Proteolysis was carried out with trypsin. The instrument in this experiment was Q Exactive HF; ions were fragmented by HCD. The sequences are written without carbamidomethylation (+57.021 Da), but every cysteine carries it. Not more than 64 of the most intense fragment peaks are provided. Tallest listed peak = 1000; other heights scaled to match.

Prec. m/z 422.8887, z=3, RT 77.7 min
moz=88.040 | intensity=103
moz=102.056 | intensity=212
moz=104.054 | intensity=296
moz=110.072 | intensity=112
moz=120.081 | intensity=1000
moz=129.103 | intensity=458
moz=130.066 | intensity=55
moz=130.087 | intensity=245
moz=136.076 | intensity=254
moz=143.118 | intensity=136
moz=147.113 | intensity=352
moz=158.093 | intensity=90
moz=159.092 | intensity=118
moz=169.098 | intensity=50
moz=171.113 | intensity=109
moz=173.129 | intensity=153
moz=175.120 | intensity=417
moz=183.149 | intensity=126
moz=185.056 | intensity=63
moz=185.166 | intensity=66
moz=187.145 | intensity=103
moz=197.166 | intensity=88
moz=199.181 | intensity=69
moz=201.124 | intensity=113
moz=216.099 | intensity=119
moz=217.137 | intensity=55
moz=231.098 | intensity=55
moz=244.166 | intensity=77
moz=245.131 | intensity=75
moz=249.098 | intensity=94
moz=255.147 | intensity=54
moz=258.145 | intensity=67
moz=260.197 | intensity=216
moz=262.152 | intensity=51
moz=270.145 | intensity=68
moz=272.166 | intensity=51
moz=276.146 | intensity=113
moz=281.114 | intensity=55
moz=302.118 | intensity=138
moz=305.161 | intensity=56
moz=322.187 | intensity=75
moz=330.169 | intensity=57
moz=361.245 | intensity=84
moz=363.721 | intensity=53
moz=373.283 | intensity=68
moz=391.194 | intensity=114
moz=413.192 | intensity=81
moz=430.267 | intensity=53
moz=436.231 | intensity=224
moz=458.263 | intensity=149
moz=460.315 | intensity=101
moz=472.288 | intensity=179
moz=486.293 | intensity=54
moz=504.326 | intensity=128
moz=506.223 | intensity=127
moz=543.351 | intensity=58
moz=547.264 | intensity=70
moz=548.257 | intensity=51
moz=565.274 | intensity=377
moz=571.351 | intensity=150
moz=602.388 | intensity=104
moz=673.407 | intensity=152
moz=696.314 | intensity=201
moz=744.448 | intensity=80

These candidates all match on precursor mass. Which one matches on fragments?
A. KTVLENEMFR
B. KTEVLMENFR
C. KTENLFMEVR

Chosen: B (KTEVLMENFR). Matched b and y ions by option: 4 for A, 7 for B and 1 for C.

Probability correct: 99%
Matched peaks: 102.056 [E immonium], 104.054 [M immonium], 120.081 [F immonium], 158.093 [y1-NH3], 175.120 [y1], 305.161 [y2-NH3], 322.187 [y2], 330.169 [internal-TEV], 430.267 [a4], 436.231 [y3], 458.263 [b4], 543.351 [a5], 547.264 [y4-H2O], 565.274 [y4], 571.351 [b5], 696.314 [y5]